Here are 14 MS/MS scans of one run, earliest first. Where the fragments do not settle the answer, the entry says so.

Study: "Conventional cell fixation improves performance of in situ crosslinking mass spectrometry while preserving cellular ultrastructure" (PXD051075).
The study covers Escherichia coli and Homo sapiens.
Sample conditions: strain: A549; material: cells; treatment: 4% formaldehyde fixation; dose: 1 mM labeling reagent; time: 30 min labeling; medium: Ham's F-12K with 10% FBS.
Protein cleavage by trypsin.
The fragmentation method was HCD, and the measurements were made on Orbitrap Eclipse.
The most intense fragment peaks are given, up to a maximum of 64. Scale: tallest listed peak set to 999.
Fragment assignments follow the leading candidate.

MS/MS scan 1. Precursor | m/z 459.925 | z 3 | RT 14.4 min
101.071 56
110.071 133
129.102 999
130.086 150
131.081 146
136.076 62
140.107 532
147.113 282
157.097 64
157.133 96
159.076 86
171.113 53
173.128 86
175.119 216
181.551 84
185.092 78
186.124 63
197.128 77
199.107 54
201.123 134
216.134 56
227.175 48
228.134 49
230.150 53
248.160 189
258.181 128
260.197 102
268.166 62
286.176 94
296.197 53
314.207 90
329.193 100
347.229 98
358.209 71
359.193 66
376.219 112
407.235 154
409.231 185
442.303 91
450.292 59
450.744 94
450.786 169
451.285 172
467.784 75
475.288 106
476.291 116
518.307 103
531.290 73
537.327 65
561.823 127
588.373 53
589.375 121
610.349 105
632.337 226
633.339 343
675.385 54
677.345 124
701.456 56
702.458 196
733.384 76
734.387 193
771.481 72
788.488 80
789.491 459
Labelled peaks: y(1) 175.119, y(3) 409.231, y(4) 537.327, y(8)++ 467.784, y(9)++ 518.307, y(10)++ 561.823, y(11)++ 610.349, y(11)+++ 407.235, b(2) 159.076, a(2) 131.081, a(3) 228.134, immonium H 110.071
Call: SAPSTGGVK(+56.03)KPHR
How sure: medium, 70%

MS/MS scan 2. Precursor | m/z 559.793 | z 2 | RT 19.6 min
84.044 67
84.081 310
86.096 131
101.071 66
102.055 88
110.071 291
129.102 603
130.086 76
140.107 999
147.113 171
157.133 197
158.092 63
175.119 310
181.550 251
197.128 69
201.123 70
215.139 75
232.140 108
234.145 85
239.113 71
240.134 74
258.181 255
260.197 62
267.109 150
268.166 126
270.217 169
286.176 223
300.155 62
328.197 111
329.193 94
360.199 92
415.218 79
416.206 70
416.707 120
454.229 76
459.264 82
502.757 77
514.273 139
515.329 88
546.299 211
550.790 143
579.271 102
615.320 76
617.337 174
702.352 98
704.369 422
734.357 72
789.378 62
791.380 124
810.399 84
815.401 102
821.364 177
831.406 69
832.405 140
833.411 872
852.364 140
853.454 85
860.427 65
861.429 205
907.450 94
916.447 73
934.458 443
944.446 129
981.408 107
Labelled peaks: y(1) 175.119, y(2) 232.140, y(3) 360.199, y(4) 459.264, y(5) 546.299, y(6) 617.337, y(7) 704.369, y(8) 833.411, y(9) 934.458, b(2) 286.176, b(3) 415.218, y(1)-NH3 158.092, y(8)-H2O 815.401, y(9)-H2O 916.447, b(2)-H2O 268.166, a(1) 157.133, a(2) 258.181, p-H2O++ 550.790, immonium E-H2O 84.044, immonium Q 101.071, immonium E 102.055
Call: K(+56.03)TESASVQGR
How sure: medium, 80%
Also possible: (+56.03)-KTESASVQGR - very low, 5%

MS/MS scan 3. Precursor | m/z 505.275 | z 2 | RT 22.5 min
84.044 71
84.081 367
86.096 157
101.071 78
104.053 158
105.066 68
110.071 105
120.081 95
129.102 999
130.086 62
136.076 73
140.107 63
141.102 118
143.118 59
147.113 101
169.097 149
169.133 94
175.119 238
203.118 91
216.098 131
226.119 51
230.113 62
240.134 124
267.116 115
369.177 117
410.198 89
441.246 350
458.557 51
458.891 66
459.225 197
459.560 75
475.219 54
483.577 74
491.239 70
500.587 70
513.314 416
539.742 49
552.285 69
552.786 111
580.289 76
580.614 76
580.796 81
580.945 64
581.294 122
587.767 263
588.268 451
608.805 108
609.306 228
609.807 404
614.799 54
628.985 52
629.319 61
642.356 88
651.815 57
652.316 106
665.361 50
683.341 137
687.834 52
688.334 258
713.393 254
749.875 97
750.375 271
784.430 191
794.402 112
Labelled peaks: y(1) 175.119, y(4) 513.314, y(5) 642.356, y(6) 713.393, y(7) 784.430, y(8)++ 441.246, b(3) 226.119, a(2) 101.071, immonium E-H2O 84.044
Call: GAPAAEPGK(+56.03)R
How sure: fairly high, 90%
Molecular formula: C43H72N14O14; Cleavages seen: 6 of 9; Order taken from the database: G1-A2, P7-K9

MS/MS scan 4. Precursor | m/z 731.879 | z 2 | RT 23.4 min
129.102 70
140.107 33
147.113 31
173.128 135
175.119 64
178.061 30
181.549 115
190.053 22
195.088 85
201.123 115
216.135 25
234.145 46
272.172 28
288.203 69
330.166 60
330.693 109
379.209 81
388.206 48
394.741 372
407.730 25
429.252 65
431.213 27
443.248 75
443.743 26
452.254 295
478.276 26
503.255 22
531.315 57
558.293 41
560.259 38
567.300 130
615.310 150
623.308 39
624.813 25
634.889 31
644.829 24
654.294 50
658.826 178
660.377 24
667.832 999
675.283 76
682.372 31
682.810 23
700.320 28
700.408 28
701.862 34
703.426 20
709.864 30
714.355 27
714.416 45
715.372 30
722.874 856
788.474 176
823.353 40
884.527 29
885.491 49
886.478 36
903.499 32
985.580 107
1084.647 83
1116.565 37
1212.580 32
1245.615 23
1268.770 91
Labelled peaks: y(1) 147.113, y(2) 234.145, y(6) 788.474, y(6)++ 394.741, y(7) 903.499, y(7)++ 452.254, y(9)++ 567.300, b(2) 201.123, b(3) 330.166, b(4) 431.213, b(5) 560.259, b(6) 675.283, b(10)++ 615.310, b(11)++ 658.826, y(1)-H2O 129.102, y(2)-H2O 216.135, y(7)-H2O 885.491, y(7)-NH3 886.478, y(7)-H2O++ 443.248, y(7)-NH3++ 443.743, y(9)-NH3 1116.565, y(9)-H2O++ 558.293, y(10)-NH3 1245.615, y(10)-NH3++ 623.308, b(10)-NH3 1212.580, a(2) 173.128, p-H2O++ 722.874
Call: SLETEN(+0.98)RRLESK
How sure: high, 99%
Molecular formula: C59H103N19O24; Cleavages seen: 7 of 11; Order taken from the database: S1-L2, R7-E10

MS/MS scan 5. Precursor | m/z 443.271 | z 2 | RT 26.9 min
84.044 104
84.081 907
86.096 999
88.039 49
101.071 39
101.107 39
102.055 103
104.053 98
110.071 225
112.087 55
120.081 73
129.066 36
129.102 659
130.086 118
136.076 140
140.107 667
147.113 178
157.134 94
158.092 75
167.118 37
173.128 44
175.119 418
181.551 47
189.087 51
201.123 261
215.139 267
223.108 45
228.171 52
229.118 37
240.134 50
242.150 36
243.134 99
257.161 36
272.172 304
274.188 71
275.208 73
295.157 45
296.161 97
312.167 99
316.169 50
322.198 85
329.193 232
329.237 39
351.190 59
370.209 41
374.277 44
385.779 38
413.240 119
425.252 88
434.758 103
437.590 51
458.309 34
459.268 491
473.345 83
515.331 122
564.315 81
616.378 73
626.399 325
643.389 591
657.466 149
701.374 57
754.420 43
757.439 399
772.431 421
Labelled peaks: y(1) 175.119, y(3) 329.193, y(5) 626.399, y(6) 757.439, y(1)-NH3 158.092, y(3)-NH3 312.167, y(4)-NH3 425.252, a(1) 101.107, p-NH3++ 434.758, immonium K-NH3 84.081, immonium L/I 86.096, immonium M 104.053, immonium R-NH3 112.087
Call: KMK(+56.03)LPGR
How sure: fairly high, 90%
Molecular formula: C39H72N12O9S; Cleavages seen: 4 of 6; Order taken from the database: K3-L4, P5-G6

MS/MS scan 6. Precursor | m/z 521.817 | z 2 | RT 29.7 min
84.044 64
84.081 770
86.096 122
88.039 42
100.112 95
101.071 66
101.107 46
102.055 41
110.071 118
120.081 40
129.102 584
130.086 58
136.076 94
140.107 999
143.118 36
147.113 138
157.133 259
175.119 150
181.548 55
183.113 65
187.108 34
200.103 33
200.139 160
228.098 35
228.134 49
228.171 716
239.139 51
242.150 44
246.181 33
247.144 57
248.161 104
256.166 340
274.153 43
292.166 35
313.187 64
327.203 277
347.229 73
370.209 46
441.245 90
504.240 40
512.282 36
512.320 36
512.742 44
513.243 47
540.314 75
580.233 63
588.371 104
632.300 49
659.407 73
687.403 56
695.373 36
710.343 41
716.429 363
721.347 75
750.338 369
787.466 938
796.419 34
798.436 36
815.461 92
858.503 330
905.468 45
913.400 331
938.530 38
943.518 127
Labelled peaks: y(1) 147.113, y(2) 248.161, y(3) 347.229, y(5) 588.371, y(6) 659.407, y(7) 716.429, y(8) 787.466, y(9) 858.503, b(2) 256.166, b(3) 327.203, b(5)++ 228.134, b(6) 512.282, y(1)-H2O 129.102, y(1)-NH3 130.086, b(2)-NH3 239.139, a(1) 157.133, a(2) 228.171, int AAG 200.103, int GK(+56.03) 242.150, int AGK(+56.03) 313.187, int GAGK(+56.03) 370.209, immonium K-NH3 84.081, immonium K 101.107
Call: K(+56.03)AAGAGK(+56.03)VTK
How sure: fairly high, 85%
Molecular formula: C46H83N13O14; Cleavages seen: 9 of 9; Order taken from the database: none

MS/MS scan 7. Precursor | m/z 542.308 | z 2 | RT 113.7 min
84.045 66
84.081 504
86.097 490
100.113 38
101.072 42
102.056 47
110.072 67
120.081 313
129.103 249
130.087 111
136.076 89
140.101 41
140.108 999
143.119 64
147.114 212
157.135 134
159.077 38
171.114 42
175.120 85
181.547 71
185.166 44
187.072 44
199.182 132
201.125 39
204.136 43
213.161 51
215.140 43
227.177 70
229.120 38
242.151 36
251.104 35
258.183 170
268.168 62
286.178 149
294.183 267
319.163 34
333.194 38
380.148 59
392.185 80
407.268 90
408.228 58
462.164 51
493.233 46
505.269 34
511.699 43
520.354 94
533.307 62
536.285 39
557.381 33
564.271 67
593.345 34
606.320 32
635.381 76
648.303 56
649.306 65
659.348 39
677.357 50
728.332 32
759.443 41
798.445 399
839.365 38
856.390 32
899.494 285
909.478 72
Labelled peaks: y(1) 147.114, y(2) 294.183, y(3) 407.268, y(4) 520.354, y(5) 635.381, y(6) 798.445, y(7) 899.494, b(2) 286.178, b(4) 564.271, b(5) 677.357, y(1)-H2O 129.103, y(1)-NH3 130.087, b(2)-H2O 268.168, b(5)-H2O 659.348, a(1) 157.135, a(2) 258.183, p-H2O++ 533.307, int LL-CO 199.182, int DL-CO 201.125, int LL 227.177, int DL 229.120, int TYD 380.148, int YDL 392.185, int TYDL 493.233, int YDLL 505.269, immonium K-NH3 84.081, immonium L/I 86.097, immonium F 120.081, immonium Y 136.076
Call: K(+56.03)TYDLLFK
How sure: fairly high, 90%
Molecular formula: C53H82N10O14; Cleavages seen: 7 of 7; Order taken from the database: none

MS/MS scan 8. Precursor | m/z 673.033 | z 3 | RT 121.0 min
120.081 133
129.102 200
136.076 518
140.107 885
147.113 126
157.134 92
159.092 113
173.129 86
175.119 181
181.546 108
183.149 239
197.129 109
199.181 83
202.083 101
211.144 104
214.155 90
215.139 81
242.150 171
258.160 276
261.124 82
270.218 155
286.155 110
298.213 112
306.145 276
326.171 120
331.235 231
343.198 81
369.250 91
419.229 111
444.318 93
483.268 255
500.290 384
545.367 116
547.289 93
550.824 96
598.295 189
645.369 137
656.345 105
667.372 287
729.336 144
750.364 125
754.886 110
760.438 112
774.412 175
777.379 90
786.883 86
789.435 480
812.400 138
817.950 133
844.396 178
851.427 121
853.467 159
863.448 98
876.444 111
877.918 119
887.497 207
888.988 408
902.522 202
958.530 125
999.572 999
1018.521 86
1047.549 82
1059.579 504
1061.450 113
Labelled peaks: y(1) 147.113, y(2) 331.235, y(3) 444.318, y(4) 545.367, y(6) 789.435, y(7) 902.522, y(8) 999.572, y(8)++ 500.290, b(3) 306.145, b(4) 419.229, b(5) 547.289, b(7) 777.379, b(9) 1018.521, y(1)-H2O 129.102, int PLD 326.171, int TGK(+56.03) 343.198, immonium Y 136.076
Call: AAYLQETGK(+56.03)PLDETLK(+56.03)K
How sure: fairly high, 90%
Molecular formula: C91H149N21O30; Cleavages seen: 11 of 16; Order taken from the database: A1-Y3, E6-T7, G8-K9, D12-E13

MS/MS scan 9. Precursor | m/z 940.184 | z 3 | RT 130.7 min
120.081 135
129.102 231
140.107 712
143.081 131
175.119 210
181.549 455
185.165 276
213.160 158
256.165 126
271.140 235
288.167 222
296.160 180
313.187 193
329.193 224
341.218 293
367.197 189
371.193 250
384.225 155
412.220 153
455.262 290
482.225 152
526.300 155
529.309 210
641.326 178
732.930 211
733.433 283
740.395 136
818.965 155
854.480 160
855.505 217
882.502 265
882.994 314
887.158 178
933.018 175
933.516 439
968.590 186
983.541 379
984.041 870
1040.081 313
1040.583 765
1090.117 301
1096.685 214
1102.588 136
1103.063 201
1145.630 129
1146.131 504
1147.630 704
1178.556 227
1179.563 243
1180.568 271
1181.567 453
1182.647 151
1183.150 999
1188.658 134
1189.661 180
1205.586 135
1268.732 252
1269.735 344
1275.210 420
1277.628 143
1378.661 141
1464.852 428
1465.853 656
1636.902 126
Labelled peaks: y(1) 175.119, y(3) 329.193, y(5) 529.309, y(8) 855.505, y(9) 968.590, y(10) 1096.685, y(12) 1268.732, y(14) 1464.852, y(14)++ 732.930, y(19)++ 933.018, y(20)++ 983.541, y(21)++ 1040.081, y(24)++ 1182.647, b(2) 143.081, b(3) 271.140, b(4) 455.262, b(5) 526.300, b(6) 641.326, b(7) 740.395, b(23)++ 1145.630, y(6)-NH3++ 313.187, int K(+56.03)AD 371.193, int AQK(+56.03) 384.225, y(14)++ M+1 733.433, y(20)++ M+1 984.041, y(21)++ M+1 1040.583, y(12) M+1 1269.735, y(14) M+1 1465.853
Call: AAQK(+56.03)ADVLTTGAGNPVGDKLNVITVGPR
How sure: fairly high, 90%
Molecular formula: C122H208N36O40; Cleavages seen: 16 of 27; Order taken from the database: T10-N14, P15-V16, G17-D18, N21-I23, T24-V25, G26-P27

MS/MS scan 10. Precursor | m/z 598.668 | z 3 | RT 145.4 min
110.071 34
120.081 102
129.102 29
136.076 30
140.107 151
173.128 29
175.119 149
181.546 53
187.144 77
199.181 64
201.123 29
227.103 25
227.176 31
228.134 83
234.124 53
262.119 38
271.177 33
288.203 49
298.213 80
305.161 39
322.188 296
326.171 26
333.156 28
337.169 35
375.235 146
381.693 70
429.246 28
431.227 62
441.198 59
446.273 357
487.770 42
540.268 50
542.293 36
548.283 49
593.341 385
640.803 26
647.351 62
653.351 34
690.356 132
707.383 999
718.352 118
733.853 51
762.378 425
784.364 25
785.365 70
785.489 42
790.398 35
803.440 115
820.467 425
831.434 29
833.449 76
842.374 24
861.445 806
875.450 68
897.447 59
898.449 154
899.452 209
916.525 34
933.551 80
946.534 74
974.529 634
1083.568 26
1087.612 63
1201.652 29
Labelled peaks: y(1) 175.119, y(2) 288.203, y(3) 375.235, y(4) 446.273, y(5) 593.341, y(6) 707.383, y(7) 820.467, y(8) 933.551, b(2) 322.188, b(4) 548.283, b(5) 647.351, b(6) 762.378, b(6)++ 381.693, b(7) 861.445, b(7)++ 431.227, b(8) 974.529, b(8)++ 487.770, b(9) 1087.612, b(10) 1201.652, y(2)-NH3 271.177, y(4)-NH3 429.246, y(6)-NH3 690.356, y(7)-NH3 803.440, y(8)-NH3 916.525, b(2)-NH3 305.161, a(7) 833.449, a(8) 946.534, int SL-CO 173.128, int LI-CO 199.181, int SL 201.123, int PE 227.103, int LI 227.176, int IN 228.134, int NF-CO 234.124, int NF 262.119, int PEV 326.171, int NFA 333.156, int PEVD 441.198, int PEVDV 540.268, int PEVDVL 653.351, immonium H 110.071, immonium F 120.081
Call: K(+56.03)HPEVDVLINFASLR
How sure: fairly high, 85%
Molecular formula: C82H132N22O23; Cleavages seen: 12 of 14; Order taken from the database: K1-H2, P3-E4

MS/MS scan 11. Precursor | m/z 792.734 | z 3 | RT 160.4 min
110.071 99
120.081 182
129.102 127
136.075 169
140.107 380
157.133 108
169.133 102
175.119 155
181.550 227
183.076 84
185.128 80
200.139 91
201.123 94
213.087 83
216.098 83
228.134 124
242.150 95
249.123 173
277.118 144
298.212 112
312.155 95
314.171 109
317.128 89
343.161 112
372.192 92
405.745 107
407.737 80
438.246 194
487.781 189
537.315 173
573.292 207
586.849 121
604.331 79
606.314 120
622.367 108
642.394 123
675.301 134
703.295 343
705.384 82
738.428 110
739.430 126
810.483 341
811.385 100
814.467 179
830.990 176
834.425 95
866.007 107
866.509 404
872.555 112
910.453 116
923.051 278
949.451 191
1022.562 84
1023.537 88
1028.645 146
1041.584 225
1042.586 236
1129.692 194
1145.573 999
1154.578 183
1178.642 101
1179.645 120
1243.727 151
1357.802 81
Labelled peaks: y(1) 175.119, y(4) 606.314, y(5) 705.384, y(6) 834.425, y(7) 949.451, y(9) 1145.573, y(9)++ 573.292, b(2) 277.118, b(3)-H2O 372.192, a(2) 249.123, int PVD 312.155, immonium H 110.071, immonium F 120.081
Call: EFLAK(+56.03)EESQIPVDEVFFHR
How sure: very low, 35%

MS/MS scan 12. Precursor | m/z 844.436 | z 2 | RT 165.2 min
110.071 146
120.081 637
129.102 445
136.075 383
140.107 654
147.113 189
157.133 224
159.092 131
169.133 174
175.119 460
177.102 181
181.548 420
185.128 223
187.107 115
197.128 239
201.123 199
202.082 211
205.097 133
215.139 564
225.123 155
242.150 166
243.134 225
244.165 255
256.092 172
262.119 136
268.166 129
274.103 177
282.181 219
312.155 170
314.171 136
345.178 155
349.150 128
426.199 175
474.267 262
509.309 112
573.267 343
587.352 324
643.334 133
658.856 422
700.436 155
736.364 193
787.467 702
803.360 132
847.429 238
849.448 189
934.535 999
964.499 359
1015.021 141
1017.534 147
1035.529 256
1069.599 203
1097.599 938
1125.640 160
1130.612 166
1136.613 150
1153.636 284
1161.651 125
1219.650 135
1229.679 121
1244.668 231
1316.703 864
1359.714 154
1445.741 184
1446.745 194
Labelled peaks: y(1) 175.119, y(3) 474.267, y(4) 587.352, y(5) 700.436, y(6) 787.467, y(7) 934.535, y(8) 1097.599, y(9) 1244.668, y(11) 1445.741, b(2) 243.134, b(2)-H2O 225.123, b(3)-H2O 312.155, b(4)-H2O 426.199, b(5)-H2O 573.267, a(2) 215.139, int LS 201.123, int SN 202.082, int NF 262.119, int SNF 349.150, immonium F 120.081, immonium Y 136.075, y(11) M+1 1446.745
Call: ELSNFYFSIIK(+56.03)DR
How sure: fairly high, 90%
Molecular formula: C79H118N18O23; Cleavages seen: 9 of 12; Order taken from the database: E1-L2, S3-N4, K11-D12

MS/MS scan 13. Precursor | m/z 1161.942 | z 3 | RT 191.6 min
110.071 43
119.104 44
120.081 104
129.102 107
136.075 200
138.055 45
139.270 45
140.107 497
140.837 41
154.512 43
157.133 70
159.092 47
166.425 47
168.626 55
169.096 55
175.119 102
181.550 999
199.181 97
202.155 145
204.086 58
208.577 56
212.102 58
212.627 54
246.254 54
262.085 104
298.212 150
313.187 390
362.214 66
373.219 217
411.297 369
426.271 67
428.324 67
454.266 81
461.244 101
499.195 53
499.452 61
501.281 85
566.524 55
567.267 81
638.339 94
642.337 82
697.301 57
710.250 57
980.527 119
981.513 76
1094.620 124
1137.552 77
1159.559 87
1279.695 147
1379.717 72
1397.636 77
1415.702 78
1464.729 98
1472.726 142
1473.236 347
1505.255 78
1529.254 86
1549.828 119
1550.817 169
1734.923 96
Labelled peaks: y(1) 175.119, y(3) 373.219, y(4) 501.281, y(5) 638.339, y(8) 980.527, y(10) 1279.695, y(13) 1549.828, y(26)++ 1472.726, b(3) 411.297, y(25)-NH3++ 1415.702, a(2) 199.181, int LAL 298.212, int LK(+56.03)Q 426.271, immonium H 110.071, immonium Y 136.075, immonium W 159.092, y(26)++ M+1 1473.236
Call: ILK(+56.03)QPSTQSDTYSMLALGNVWLQTLHQPTR picked at isotope +1
How sure: very low, 35%

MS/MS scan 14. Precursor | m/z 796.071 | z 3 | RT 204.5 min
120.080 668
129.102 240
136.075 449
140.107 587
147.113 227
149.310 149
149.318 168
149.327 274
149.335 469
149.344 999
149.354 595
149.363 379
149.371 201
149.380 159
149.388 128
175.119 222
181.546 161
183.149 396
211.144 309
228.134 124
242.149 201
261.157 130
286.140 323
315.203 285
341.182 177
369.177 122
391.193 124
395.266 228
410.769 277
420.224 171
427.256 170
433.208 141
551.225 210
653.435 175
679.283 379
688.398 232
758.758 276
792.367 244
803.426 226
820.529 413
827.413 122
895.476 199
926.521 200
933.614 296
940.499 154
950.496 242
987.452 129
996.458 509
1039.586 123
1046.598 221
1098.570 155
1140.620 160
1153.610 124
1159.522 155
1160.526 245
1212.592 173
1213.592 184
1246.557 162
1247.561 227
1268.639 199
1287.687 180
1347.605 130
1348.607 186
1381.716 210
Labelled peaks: y(1) 175.119, y(3) 391.193, y(4) 551.225, y(5) 679.283, y(6) 792.367, y(8) 996.458, y(9) 1159.522, y(10) 1246.557, y(11) 1347.605, b(8) 926.521, b(4)-H2O 369.177, int IEK(+56.03) 427.256, immonium F 120.080, immonium Y 136.075, y(10) M+1 1247.561, y(11) M+1 1348.607
Call: ETGVIEK(+56.03)LLTSYGFIQC(+57.02)SER
How sure: fairly high, 85%
Molecular formula: C105H168N26O35S; Cleavages seen: 10 of 19; Order taken from the database: E1-L8, G13-F14, S18-E19